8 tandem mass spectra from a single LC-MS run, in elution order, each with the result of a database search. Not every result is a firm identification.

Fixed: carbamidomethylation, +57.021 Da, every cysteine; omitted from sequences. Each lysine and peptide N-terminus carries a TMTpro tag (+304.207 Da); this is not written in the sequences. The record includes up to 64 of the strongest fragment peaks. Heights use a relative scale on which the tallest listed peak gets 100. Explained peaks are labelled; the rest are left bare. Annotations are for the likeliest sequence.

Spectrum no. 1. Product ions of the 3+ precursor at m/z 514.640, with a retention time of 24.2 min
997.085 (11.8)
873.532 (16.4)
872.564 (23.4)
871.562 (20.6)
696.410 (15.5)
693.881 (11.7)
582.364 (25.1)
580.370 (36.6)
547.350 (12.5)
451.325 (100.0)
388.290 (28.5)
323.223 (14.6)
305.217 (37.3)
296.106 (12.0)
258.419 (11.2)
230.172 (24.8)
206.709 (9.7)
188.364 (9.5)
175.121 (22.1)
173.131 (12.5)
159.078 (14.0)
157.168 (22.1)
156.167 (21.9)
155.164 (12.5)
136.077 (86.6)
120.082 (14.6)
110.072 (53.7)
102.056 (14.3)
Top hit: unidentified
Neutral mass: 1540.898 Da

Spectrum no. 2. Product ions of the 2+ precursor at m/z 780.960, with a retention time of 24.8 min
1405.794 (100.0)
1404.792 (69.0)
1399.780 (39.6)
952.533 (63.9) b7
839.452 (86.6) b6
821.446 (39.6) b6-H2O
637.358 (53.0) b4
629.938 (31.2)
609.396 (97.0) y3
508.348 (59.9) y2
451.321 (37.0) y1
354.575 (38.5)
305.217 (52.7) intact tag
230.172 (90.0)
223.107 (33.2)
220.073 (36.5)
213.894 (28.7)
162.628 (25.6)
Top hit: GTSSTTITGK (probable, 90%)
Modifications: only the fixed ones
Intensity explained: 50%
Backbone bonds with an ion: 5 of 9
Neutral mass: 1559.905 Da

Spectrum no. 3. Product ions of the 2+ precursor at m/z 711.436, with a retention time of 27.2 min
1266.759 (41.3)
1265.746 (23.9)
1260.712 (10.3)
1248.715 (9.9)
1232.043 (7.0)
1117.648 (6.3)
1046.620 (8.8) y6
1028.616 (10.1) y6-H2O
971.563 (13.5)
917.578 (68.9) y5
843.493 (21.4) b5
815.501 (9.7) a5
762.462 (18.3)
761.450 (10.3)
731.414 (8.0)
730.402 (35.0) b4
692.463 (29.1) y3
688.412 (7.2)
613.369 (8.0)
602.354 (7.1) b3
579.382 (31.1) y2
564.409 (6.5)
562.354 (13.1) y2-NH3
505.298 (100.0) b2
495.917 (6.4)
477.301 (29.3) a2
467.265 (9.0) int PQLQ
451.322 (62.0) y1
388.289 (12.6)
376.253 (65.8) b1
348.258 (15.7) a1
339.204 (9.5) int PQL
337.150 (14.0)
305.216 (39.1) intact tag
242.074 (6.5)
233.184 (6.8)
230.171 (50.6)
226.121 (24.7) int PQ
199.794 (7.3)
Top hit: AEPQLQK (probable, 85%)
Modifications: only the fixed ones
Intensity explained: 68%
Backbone bonds with an ion: 6 of 6
Neutral mass: 1420.857 Da

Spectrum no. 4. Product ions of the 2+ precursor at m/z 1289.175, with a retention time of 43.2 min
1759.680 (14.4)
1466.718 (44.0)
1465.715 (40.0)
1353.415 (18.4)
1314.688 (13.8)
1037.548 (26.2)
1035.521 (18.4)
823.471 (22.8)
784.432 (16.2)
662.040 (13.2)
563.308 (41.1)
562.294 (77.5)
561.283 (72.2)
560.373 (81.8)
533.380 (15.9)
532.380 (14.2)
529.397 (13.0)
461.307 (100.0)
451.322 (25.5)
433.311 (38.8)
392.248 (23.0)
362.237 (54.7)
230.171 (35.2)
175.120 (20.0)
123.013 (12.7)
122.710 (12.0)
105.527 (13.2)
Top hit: unknown
Neutral mass: 2576.335 Da

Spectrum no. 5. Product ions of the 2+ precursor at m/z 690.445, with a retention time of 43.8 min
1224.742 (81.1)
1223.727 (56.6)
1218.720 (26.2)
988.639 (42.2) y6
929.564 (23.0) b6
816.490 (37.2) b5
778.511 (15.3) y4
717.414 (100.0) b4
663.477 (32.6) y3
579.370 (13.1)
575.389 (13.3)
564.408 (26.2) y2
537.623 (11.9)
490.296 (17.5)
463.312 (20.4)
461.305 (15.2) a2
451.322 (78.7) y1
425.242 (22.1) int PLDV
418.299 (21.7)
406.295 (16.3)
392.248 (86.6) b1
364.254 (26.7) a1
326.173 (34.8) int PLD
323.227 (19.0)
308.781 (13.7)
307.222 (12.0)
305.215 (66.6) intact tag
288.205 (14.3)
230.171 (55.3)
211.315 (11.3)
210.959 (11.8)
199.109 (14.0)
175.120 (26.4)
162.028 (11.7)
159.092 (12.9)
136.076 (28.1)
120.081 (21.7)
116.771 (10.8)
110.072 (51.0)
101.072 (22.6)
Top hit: SPLDVLK (uncertain, 55%); else SPLDVIK (outside chance, 25%)
Neutral mass: 1378.875 Da

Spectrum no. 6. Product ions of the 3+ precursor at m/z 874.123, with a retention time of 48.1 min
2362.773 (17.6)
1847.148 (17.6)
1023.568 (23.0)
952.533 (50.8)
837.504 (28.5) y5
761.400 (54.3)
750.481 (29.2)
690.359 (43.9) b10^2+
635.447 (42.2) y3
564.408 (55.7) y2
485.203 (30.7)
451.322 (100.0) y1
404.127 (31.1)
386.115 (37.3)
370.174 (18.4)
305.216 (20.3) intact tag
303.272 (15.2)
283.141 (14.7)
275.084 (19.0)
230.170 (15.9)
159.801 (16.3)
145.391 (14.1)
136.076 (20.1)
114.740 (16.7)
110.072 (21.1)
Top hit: NNSSLQRMGSSESTDSALK (probable, 85%)
Modifications: only the fixed ones
Intensity explained: 39%
Backbone bonds with an ion: 5 of 18
Neutral mass: 2619.347 Da

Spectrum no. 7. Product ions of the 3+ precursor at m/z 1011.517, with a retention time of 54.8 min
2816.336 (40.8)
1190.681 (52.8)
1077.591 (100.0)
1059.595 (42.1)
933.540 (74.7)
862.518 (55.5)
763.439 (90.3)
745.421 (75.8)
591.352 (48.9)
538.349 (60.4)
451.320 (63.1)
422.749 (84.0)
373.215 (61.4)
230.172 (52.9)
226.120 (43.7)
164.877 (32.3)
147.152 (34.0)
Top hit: none found
Neutral mass: 3031.529 Da

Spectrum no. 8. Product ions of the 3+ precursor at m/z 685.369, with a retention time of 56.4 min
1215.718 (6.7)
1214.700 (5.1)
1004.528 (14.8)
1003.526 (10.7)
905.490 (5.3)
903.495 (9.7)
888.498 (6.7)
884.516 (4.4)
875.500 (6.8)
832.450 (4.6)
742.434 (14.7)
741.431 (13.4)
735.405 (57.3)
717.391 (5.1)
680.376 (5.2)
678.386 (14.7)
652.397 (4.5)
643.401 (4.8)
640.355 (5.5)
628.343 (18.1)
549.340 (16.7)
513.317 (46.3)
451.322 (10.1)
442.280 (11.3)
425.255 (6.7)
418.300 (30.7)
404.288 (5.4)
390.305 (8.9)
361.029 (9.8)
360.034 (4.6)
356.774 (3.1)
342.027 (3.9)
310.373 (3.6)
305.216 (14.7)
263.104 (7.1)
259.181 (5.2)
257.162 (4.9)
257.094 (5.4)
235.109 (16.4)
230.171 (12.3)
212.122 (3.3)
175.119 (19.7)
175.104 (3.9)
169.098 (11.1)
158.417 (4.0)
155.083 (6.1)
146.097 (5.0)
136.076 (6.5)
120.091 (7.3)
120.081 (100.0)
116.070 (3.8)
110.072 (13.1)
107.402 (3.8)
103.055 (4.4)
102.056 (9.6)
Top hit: unknown
Neutral mass: 2053.085 Da

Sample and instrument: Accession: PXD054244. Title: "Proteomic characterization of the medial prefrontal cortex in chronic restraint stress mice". Biological source: Mus musculus. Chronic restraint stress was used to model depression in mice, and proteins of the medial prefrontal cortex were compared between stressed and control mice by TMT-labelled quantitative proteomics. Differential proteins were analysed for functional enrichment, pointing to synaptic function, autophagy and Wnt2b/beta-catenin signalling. Recorded for this sample: material: medial prefrontal cortex. Protein digestion was performed with trypsin. Spectra were acquired on Orbitrap Fusion Lumos.